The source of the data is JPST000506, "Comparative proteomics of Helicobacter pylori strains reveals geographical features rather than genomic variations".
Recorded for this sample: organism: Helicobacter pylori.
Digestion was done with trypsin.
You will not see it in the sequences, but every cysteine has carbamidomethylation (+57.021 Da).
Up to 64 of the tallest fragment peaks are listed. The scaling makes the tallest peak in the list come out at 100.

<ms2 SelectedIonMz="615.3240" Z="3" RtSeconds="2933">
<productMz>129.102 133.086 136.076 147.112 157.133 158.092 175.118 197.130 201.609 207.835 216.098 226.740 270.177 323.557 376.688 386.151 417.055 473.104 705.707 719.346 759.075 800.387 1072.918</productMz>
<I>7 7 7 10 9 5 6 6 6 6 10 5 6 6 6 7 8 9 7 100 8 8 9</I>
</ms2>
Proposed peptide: TNLEGVDAILVPGGFGER
Match confidence: 60%
Assigned peaks: y1 at 175.118 | y7 at 719.346 | b2 at 216.098 | b8 at 800.387 | y1-NH3 at 158.092 | internal-VP at 197.130